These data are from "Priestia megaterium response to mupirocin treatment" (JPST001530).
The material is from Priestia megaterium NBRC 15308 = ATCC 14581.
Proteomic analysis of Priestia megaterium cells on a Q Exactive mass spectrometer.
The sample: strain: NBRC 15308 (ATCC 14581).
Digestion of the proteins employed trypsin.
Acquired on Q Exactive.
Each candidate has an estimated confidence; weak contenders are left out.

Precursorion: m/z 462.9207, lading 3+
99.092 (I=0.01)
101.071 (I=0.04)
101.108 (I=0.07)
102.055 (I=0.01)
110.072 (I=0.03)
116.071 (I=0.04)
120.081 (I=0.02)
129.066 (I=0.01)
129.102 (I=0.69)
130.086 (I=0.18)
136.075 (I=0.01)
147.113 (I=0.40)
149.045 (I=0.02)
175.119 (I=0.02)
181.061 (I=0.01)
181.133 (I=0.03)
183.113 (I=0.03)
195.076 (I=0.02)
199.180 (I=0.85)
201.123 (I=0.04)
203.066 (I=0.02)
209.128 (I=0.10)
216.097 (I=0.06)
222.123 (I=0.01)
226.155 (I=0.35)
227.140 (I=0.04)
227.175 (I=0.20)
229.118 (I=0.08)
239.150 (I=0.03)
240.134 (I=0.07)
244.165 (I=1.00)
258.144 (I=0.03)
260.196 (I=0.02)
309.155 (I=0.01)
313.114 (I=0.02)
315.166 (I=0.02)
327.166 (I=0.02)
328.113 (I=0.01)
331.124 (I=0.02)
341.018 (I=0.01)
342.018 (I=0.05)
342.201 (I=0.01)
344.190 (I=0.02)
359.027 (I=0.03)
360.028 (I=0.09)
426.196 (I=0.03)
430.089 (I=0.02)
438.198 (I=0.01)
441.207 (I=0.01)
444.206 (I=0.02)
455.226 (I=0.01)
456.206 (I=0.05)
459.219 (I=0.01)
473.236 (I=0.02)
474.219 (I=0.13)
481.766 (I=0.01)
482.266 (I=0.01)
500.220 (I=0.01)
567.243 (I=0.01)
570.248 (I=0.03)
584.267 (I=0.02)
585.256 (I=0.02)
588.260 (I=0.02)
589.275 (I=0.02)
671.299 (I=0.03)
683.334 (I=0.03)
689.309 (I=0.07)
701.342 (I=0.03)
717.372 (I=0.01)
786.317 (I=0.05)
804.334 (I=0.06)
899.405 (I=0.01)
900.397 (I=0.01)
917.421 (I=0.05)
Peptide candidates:
1. LLIDSQKETDPK - 90%
Molecular formula: C60H103N15O22
Mass error: +0.0 ppm
Share of listed intensity explained: 77%
Backbone bonds with an ion: 5 of 11
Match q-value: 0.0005
Residues the ladder does not order: I3-Q6, E8-D10
Peak annotations:
101.071 Q immonium
101.108 K immonium
102.055 E immonium
129.102 y1-H2O
130.086 y1-NH3
147.113 y1
199.180 a2
201.123 int(ID-CO)
203.066 int(DS)
216.097 int(SQ)
226.155 y2-H2O
227.140 y2-NH3
227.175 b2
229.118 int(ID)
240.134 int(KE-H2O)
244.165 y2
258.144 int(KE)
313.114 int(DSQ-H2O)
331.124 int(DSQ)
342.201 int(LID)
344.190 int(SQK)
444.206 int(IDSQ)
459.219 int(DSQK)
473.236 int(SQKE)
474.219 int(KETD)
589.275 y5
717.372 y6